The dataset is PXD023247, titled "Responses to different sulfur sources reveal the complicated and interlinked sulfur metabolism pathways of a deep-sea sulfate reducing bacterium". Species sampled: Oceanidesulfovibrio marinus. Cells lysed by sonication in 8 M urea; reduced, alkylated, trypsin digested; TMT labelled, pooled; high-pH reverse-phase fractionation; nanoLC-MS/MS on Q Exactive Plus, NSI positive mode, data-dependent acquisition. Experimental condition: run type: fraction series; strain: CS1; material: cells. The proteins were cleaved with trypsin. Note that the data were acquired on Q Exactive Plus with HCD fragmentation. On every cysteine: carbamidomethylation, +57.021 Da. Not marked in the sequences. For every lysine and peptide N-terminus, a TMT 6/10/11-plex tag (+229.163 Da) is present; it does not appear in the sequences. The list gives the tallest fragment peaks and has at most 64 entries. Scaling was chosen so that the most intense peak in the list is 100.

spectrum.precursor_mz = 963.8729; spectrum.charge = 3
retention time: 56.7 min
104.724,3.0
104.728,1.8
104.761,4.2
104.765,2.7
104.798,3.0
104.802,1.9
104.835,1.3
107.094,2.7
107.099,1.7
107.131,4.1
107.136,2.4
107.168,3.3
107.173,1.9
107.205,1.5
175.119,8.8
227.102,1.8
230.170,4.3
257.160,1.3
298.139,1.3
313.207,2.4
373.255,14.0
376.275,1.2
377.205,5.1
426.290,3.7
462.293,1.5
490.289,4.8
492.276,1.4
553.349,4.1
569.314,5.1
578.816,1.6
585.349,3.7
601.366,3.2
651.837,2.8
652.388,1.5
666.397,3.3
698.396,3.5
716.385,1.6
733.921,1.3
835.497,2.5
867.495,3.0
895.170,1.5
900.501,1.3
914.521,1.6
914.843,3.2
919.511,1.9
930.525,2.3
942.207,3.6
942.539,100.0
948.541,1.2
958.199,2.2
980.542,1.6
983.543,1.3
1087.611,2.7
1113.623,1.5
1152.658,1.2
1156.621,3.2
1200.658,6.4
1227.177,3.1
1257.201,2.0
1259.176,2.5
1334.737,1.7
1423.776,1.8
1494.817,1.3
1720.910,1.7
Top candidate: M[+15.9949]LPEALLRPEAPGLPELSELDVVR
Probability: 99%
Elemental formula: C126[13C]4H218N31[15N]O39S
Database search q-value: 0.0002
Measured neutral mass: 2888.597 Da
Peak labels: 942.539: precursor-CH4SO+++, 373.255: y3, 175.119: y1, 1200.658: y22++, 377.205: b1, 490.289: b2, 230.170: tag ion, 426.290: b2-CH4SO, 585.349: b8++, 698.396: b10++, 601.366: y5, 1156.621: y10, 867.495: b14++, 1087.611: y20++, 1259.176: b21++, 930.525: y8, 958.199: precursor-NH3+++, 1257.201: y23++, 1423.776: y13, 1720.910: y16, 980.542: b16++, 578.816: y10++, 716.385: b4, 652.388: b4-CH4SO, 462.293: a2, 1494.817: y14, 257.160: y2-NH3, 900.501: b6, 733.921: b11++, 298.139: internal-PEA, 1152.658: b8-NH3